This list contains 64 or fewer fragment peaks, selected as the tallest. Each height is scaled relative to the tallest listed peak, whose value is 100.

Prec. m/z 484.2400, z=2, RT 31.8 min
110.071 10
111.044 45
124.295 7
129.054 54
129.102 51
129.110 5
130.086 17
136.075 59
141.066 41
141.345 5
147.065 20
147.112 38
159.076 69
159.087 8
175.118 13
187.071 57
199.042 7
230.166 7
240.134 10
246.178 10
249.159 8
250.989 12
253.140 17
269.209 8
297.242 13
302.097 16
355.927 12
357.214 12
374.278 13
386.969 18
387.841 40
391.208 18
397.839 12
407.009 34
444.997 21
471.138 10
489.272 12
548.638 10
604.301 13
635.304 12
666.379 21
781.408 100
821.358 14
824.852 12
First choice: GEDYEKVK
Match probability: 0.98
Close rivals: none close
PTMs: none; Chemical formula: C42H66N10O16; Calculated monoisotopic mass: 966.4658 Da; Error: -0.4 ppm; Explained intensity: 50%; Cleavages seen: 5 of 7; Source protein: Pre-mRNA-splicing factor SYF2 (SYF2, O95926); Observed mass: 966.465 Da; Order not shown by the fragments: G1-E2, Y4-E5
Assigned peaks: 147.11 -> y1, 246.18 -> y2, 374.28 -> y3, 666.38 -> y5, 781.41 -> y6, 391.21 -> y6++, 187.07 -> b2, 302.10 -> b3, 821.36 -> b7, 129.10 -> y1-H2O, 130.09 -> y1-NH3, 159.08 -> a2, 357.21 -> int(EKV), 136.08 -> Y immonium

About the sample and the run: Origin (species): Homo sapiens. The protease used was trypsin. Fragmentation method: HCD.